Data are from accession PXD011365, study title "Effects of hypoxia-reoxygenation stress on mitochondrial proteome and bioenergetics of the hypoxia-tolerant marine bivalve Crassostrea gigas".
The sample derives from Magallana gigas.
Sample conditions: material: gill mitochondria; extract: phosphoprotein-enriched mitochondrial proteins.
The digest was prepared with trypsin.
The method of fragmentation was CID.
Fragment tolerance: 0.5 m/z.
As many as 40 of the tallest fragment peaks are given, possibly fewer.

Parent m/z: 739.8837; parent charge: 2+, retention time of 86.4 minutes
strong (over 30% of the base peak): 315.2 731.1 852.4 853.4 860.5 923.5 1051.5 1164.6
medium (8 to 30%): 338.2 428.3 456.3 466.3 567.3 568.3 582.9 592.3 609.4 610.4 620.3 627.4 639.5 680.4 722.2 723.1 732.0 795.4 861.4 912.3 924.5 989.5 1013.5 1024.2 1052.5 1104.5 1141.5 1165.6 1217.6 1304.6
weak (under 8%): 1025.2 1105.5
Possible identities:
  NSIIQAGDLTQYR (confidence 99%)
Formula: C63H103N19O22 | Mass error: +0.2 ppm | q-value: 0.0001 | Measured neutral mass: 1477.753 Da
Peak annotations: 315.2 = b3+; 338.2 = y2+; 428.3 = b4+; 466.3 = y3+; 567.3 = y4+; 568.3 = y4+ 13C; 582.9 = y10++; 609.4 = b6-H2O+; 627.4 = b6+; 639.5 = y11++; 680.4 = y5+; 731.1 = precursor-H2O++; 795.4 = y6+; 852.4 = y7+; 853.4 = y7+ 13C; 923.5 = y8+; 924.5 = y8+ 13C; 1013.5 = b10+; 1051.5 = y9+; 1052.5 = y9+ 13C; 1141.5 = b11+; 1164.6 = y10+; 1165.6 = y10+ 13C; 1304.6 = b12+